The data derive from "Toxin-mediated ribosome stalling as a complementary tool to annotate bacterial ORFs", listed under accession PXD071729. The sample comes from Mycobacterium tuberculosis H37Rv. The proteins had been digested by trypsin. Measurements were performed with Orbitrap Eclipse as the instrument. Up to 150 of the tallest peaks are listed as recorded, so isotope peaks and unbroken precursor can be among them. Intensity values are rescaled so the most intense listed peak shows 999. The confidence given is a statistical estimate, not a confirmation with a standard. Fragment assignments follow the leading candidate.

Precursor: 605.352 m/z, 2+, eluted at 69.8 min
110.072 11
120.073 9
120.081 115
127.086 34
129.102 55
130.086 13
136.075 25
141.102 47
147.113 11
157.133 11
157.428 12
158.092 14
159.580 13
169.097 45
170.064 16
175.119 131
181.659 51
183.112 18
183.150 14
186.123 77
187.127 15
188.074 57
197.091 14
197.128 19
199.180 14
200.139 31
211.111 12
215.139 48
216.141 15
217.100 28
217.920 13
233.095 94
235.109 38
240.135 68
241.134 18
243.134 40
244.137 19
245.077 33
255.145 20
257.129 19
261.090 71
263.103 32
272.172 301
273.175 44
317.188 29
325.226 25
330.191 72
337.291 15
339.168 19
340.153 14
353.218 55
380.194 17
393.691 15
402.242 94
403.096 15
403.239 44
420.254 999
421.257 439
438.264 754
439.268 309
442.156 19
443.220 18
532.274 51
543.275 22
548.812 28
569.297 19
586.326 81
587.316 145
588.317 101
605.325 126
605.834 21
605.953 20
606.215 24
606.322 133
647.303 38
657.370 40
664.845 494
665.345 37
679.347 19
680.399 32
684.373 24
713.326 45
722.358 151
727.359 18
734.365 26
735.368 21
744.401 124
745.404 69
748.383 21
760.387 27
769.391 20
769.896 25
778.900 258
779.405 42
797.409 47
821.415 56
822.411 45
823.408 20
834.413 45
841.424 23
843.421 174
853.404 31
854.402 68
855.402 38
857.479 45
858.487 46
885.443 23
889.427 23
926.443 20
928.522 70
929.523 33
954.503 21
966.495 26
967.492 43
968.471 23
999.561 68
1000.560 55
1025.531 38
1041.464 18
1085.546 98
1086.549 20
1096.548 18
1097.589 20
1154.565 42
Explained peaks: y1-NH3 = 158.092, y1 = 175.119, a2 = 183.150, a4 = 325.226, b4 = 353.218, y3 = 402.242, y11²⁺ = 548.812, y5-NH3 = 569.297, y5 = 586.326, y6 = 657.370, y7 = 744.401, y7 M+1 = 745.404, y8 = 857.479, y8 M+1 = 858.487, y9 = 928.522, y9 M+1 = 929.523, y10 = 999.561, y10 M+1 = 1000.560
Sequences that fit:
1) IPAALSAPSLNR (strong, 90%)
Mods: none
Molecular formula: C53H92N16O16
Monoisotopic mass: 1208.6877 Da
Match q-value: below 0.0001
Protein match: Putative malate oxidoreductase [NAD] (mez, P9WK25)
Position in protein: 9-20
Organism: Mycobacterium tuberculosis
Probably mixed in: MEIDSRPVEIDEVER (3+, m/z 606.30): b2 = 261.090, y4 = 532.274, y5 = 647.303, y6 = 760.387, y7 = 889.427, y9 = 1085.546